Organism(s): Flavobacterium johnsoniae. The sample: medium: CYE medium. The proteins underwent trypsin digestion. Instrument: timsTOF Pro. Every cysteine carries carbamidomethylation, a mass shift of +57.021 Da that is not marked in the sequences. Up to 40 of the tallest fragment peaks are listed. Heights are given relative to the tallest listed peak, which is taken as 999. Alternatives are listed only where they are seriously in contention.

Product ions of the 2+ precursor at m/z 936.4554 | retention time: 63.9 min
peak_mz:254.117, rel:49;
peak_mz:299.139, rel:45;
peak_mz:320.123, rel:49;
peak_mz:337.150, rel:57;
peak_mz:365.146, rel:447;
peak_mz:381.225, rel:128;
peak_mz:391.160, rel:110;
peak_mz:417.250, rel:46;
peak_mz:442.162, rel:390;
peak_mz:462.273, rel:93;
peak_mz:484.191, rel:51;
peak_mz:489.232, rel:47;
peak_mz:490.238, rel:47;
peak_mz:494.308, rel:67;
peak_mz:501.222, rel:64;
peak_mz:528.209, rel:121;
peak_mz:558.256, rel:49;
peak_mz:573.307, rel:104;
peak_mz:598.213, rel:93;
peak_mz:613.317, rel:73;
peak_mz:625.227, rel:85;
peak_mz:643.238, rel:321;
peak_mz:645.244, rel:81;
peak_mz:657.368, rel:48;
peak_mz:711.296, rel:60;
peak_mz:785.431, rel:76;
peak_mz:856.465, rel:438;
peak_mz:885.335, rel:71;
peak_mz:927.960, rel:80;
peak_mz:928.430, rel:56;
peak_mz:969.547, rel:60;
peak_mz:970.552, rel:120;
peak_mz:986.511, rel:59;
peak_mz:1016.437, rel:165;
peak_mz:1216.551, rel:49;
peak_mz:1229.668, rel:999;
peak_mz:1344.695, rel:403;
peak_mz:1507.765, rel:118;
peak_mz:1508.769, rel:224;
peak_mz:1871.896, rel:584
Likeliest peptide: SNYYDPYIAQYIHPK
Reliability: 0.99
Modifications: none
Chemical formula: C89H122N20O25
Calculated monoisotopic mass: 1870.8890 Da
Explained intensity: 76%
Bonds covered: 9 of 14
Observed mass: 1870.896 Da
Order taken from the database: S1-Y3, P6-Y7, H13-K15
Peaks accounted for:
| m/z | ion |
|---|---|
| 381.225 | y3 |
| 494.308 | y4 |
| 657.368 | y5 |
| 785.431 | y6 |
| 856.465 | y7 |
| 969.547 | y8 |
| 1229.668 | y10 |
| 1344.695 | y11 |
| 1507.765 | y12 |
| 365.146 | b3 |
| 528.209 | b4 |
| 643.238 | b5 |
| 1016.437 | b8 |
| 625.227 | b5-H2O |
| 885.335 | b7-H2O |
| 337.150 | a3 |
| 1871.896 | p |
| 442.162 | YYD internal |
| 489.232 | DPYI internal |
| 573.307 | PYIAQ internal |